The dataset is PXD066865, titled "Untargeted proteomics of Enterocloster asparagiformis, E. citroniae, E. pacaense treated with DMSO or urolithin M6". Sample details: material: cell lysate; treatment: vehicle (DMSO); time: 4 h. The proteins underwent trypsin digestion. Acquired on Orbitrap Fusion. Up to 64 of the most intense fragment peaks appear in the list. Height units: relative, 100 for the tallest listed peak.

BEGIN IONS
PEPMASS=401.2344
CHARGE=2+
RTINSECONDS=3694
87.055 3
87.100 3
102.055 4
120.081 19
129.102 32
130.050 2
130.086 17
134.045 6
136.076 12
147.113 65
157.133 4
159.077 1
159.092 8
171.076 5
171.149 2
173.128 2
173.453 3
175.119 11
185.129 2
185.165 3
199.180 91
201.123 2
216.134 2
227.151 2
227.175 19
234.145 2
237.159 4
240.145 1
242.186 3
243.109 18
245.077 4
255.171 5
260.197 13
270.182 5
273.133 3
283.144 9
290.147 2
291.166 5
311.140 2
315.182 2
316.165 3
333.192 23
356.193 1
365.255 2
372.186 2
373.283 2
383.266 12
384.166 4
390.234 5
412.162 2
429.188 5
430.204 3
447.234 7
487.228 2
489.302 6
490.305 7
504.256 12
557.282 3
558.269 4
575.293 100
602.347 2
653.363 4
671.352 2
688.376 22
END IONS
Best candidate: IIAGNWK
Reliability: 99%
Formula: C38H60N10O9
Matched intensity: 71%
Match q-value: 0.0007
Observed mass: 800.454 Da
Residues the ladder does not order: none
Matched peaks: 87.06 [N immonium], 129.10 [y1-H2O], 130.09 [y1-NH3], 147.11 [y1], 157.13 [internal IA-CO], 159.09 [W immonium], 185.13 [internal IA], 199.18 [a2], 227.18 [b2], 243.11 [internal AGN], 315.18 [y2-H2O], 316.17 [y2-NH3], 333.19 [y2], 356.19 [internal IAGN], 429.19 [internal AGNW], 430.20 [y3-NH3], 447.23 [y3], 487.23 [y4-NH3], 504.26 [y4], 558.27 [y5-NH3], 575.29 [y5], 671.35 [y6-NH3], 688.38 [y6]